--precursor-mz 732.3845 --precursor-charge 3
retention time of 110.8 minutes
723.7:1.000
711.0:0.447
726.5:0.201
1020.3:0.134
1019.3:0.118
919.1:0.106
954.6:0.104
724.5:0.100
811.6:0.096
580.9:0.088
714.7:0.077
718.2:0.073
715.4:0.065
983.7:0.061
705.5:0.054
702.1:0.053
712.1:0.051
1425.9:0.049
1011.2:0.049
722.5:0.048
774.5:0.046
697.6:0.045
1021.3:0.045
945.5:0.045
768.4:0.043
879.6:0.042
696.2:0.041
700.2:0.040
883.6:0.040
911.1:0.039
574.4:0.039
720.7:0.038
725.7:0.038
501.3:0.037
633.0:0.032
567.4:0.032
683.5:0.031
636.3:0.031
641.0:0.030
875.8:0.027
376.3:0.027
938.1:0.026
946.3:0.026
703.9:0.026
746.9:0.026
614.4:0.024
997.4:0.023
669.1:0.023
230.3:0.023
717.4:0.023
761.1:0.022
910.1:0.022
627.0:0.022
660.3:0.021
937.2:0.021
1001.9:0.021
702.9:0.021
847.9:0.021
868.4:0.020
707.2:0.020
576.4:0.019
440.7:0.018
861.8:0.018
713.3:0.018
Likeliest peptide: [TMT6plex]-EAAIQGSLASLEAEQASIR with a sodium ion in place of a proton (+21.982 Da); the site is not settled (confidence 40%); alternatively none of these (confidence 60%)
Neutral mass: 2194.132 Da
Peak annotations:
723.7:1.000 ?
711.0:0.447 b12^2
726.5:0.201 precursor-18^3
1020.3:0.134 ?
1019.3:0.118 ?
919.1:0.106 y18^2
954.6:0.104 b17^2
724.5:0.100 b5-18
811.6:0.096 b14^2
580.9:0.088 ?
714.7:0.077 ?
718.2:0.073 ?
715.4:0.065 ?
983.7:0.061 ?
705.5:0.054 ?
702.1:0.053 ?
712.1:0.051 ?
1425.9:0.049 ?
1011.2:0.049 b18^2
722.5:0.048 ?
774.5:0.046 y7
697.6:0.045 ?
1021.3:0.045 ?
945.5:0.045 ?
768.4:0.043 ?
879.6:0.042 ?
696.2:0.041 ?
700.2:0.040 ?
883.6:0.040 y17^2
911.1:0.039 ?
574.4:0.039 y5
720.7:0.038 ?
725.7:0.038 ?
501.3:0.037 b3
633.0:0.032 ?
567.4:0.032 ?
683.5:0.031 ?
636.3:0.031 ?
641.0:0.030 ?
875.8:0.027 ?
376.3:0.027 ?
938.1:0.026 ?
946.3:0.026 ?
703.9:0.026 ?
746.9:0.026 b13^2
614.4:0.024 b4
997.4:0.023 ?
669.1:0.023 ?
230.3:0.023 ?
717.4:0.023 ?
761.1:0.022 ?
910.1:0.022 ?
627.0:0.022 ?
660.3:0.021 ?
937.2:0.021 ?
1001.9:0.021 ?
702.9:0.021 ?
847.9:0.021 y16^2
868.4:0.020 ?
707.2:0.020 ?
576.4:0.019 ?
440.7:0.018 ?
861.8:0.018 ?
713.3:0.018 ?

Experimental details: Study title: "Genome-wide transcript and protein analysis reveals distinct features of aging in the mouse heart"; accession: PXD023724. Organism of origin: Mus musculus. Experimental condition: strain: Diversity Outbred; material: heart; mixed in run: 10 mice of ages 6, 12 and 18 months, both sexes. Proteolytic enzyme: trypsin. Acquisition details: instrument Orbitrap Fusion, fragmentation CID. Low-resolution MS/MS; allow 0.5 m/z on fragment masses.